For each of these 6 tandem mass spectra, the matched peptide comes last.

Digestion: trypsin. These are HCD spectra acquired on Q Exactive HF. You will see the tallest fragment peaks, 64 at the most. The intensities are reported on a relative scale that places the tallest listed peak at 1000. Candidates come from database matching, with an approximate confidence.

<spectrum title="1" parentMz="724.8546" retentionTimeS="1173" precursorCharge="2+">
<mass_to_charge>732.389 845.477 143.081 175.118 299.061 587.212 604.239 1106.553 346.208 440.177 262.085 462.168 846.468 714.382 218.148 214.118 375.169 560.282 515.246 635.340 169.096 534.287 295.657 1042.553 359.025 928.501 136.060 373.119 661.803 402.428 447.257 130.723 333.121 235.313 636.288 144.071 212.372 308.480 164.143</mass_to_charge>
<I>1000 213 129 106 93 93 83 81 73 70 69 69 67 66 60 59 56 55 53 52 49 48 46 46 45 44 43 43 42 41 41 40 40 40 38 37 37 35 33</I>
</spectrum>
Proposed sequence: AAAENM(ox)IPTSTGAAK
Confidence: 99%
Formula: C59H101N17O23S; Calculated monoisotopic mass: 1447.6977 Da; Bond coverage: 10 of 14
Peak identities: 218.15 y2, 346.21 y4, 447.26 y5, 534.29 y6, 635.34 y7, 732.39 y8, 845.48 y9, 1106.55 y11, 143.08 b2, 214.12 b3, 604.24 b6, 714.38 y8-H2O, 1042.55 y11-CH4SO, 440.18 b5-NH3, 587.21 b6-NH3, 262.09 NM(ox) internal, 375.17 NM(ox)I internal, 462.17 AENM(ox) internal, 515.25 PTSTGA internal

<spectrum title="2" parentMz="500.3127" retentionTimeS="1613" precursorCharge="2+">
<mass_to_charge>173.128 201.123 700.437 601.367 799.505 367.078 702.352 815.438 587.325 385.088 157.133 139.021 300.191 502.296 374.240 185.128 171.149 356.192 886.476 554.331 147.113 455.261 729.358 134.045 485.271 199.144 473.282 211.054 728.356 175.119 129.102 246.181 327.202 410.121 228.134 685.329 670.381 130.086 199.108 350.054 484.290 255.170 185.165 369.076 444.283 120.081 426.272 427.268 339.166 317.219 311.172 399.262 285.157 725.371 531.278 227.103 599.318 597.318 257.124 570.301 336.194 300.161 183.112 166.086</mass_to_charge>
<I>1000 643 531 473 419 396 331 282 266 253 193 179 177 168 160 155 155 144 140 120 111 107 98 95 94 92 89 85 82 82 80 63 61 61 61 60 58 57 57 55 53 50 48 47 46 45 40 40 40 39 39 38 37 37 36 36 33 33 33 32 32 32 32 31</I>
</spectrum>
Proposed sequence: SLVVVQGAVK
Confidence: 99%
Formula: C45H82N12O13; Calculated monoisotopic mass: 998.6124 Da; Bond coverage: 8 of 9
Peak identities: 147.11 y1, 246.18 y2, 317.22 y3, 374.24 y4, 502.30 y5, 601.37 y6, 700.44 y7, 799.51 y8, 201.12 b2, 300.19 b3, 399.26 b4, 129.10 y1-H2O, 130.09 y1-NH3, 485.27 y5-NH3, 183.11 b2-H2O, 173.13 a2, 171.15 VV-CO internal, 199.14 VV internal, 228.13 VQ internal, 257.12 QGA internal, 285.16 VQG internal, 327.20 VVQ internal, 356.19 VQGA internal, 426.27 VVVQ internal

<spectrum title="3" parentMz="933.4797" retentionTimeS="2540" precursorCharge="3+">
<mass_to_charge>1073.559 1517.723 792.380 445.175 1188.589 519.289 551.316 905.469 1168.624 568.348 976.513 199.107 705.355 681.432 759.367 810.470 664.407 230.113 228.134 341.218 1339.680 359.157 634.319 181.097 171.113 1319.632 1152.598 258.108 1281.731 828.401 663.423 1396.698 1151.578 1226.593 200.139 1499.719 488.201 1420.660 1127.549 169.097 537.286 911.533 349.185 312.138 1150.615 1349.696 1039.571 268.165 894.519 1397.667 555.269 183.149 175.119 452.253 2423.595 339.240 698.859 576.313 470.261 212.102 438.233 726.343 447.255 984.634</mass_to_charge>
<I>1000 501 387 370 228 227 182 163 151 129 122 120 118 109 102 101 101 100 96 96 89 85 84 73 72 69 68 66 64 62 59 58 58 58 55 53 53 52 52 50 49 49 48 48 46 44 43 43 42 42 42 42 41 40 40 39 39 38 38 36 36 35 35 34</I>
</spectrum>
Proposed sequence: QVINLIETQEIPTMDPALSADAVSSR
Confidence: 99%
Formula: C119H200N32O43S; Calculated monoisotopic mass: 2797.4168 Da; Bond coverage: 21 of 25
Peak identities: 175.12 y1, 349.19 y3, 519.29 y5, 634.32 y6, 705.36 y7, 792.38 y8, 905.47 y9, 976.51 y10, 1073.56 y11, 537.29 y11^2, 1188.59 y12, 1319.63 y13, 1420.66 y14, 1517.72 y15, 759.37 y15^2, 228.13 b2, 341.22 b3, 568.35 b5, 681.43 b6, 810.47 b7, 911.53 b8, 1039.57 b9, 1168.62 b10, 1499.72 y15-H2O, 438.23 b4-NH3, 551.32 b5-NH3, 663.42 b6-H2O, 664.41 b6-NH3, 1150.62 b10-H2O, 1151.58 b10-NH3, 200.14 a2, 169.10 PA internal, 171.11 AV internal, 181.10 PT-H2O internal, 199.11 PT internal, 212.10 TQ-H2O internal, 230.11 TQ internal, 258.11 QE internal, 359.16 ETQ internal, 445.18 PTMD internal, 470.26 NLIE internal, 488.20 ETQE internal

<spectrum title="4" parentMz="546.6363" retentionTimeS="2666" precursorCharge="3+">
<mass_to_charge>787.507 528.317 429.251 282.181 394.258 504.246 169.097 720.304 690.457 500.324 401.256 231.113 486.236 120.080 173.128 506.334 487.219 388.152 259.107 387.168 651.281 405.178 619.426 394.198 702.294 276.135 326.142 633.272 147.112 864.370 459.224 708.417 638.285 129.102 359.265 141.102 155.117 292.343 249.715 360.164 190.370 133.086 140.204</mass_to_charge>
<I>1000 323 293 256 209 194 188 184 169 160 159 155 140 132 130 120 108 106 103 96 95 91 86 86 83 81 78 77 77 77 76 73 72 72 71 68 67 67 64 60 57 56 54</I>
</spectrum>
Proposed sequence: QFEVM(ox)SIPALFVLK
Confidence: 99%
Formula: C78H124N16O20S; Calculated monoisotopic mass: 1636.8899 Da; Bond coverage: 9 of 13
Peak identities: 147.11 y1, 359.27 y3, 506.33 y4, 690.46 y6, 787.51 y7, 394.26 y7^2, 276.14 b2, 405.18 b3, 504.25 b4, 651.28 b5, 129.10 y1-H2O, 259.11 b2-NH3, 387.17 b3-H2O, 388.15 b3-NH3, 486.24 b4-H2O, 487.22 b4-NH3, 633.27 b5-H2O, 720.30 b6-H2O, 141.10 PA-CO internal, 169.10 PA internal, 282.18 IPA internal, 429.25 PALF internal, 528.32 PALFV internal, 120.08 Imm-F

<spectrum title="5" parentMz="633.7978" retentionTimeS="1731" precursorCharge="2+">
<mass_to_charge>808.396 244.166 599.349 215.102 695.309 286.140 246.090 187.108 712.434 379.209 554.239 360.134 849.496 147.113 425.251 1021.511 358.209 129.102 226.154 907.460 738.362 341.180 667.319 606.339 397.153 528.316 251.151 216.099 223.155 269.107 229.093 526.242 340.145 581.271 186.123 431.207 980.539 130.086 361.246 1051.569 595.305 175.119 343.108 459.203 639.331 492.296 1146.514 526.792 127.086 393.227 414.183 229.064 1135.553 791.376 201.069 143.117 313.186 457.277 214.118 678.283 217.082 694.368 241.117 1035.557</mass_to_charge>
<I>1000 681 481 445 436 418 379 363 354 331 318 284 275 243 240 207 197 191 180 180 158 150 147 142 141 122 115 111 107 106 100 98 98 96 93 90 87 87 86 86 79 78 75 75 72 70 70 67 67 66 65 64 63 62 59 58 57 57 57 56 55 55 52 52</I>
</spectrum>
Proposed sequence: MNNVINSDFGR
Confidence: 99%
Formula: C52H83N17O18S; Calculated monoisotopic mass: 1265.5823 Da; Bond coverage: 8 of 10
Peak identities: 175.12 y1, 379.21 y3, 581.27 y5, 695.31 y6, 808.40 y7, 907.46 y8, 1021.51 y9, 1135.55 y10, 246.09 b2, 360.13 b3, 459.20 b4, 678.28 y6-NH3, 791.38 y7-NH3, 229.06 b2-NH3, 343.11 b3-NH3, 431.21 a4

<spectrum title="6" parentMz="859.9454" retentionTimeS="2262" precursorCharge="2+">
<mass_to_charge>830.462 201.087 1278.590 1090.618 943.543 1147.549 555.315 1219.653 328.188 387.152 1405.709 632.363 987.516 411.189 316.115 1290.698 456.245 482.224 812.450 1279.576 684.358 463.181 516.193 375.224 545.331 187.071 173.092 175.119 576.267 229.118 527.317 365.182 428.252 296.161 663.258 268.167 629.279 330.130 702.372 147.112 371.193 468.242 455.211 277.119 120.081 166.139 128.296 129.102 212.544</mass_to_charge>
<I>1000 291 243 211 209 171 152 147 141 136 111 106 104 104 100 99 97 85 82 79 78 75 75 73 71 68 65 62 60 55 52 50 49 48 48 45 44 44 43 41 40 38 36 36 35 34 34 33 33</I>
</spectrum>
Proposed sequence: EAIDAEFIPTSGLVEK
Confidence: 99%
Formula: C77H123N17O27; Calculated monoisotopic mass: 1717.8774 Da; Bond coverage: 11 of 15
Peak identities: 147.11 y1, 375.22 y3, 545.33 y5, 632.36 y6, 830.46 y8, 943.54 y9, 1090.62 y10, 1219.65 y11, 1290.70 y12, 1405.71 y13, 201.09 b2, 629.28 b6, 129.10 y1-H2O, 527.32 y5-H2O, 812.45 y8-H2O, 296.16 b3-H2O, 411.19 b4-H2O, 482.22 b5-H2O, 173.09 a2, 187.07 DA internal, 229.12 ID internal, 277.12 EF internal, 316.12 DAE internal, 371.19 AIDA internal, 456.25 PTSGL internal, 463.18 DAEF internal, 555.32 PTSGLV internal, 120.08 Imm-F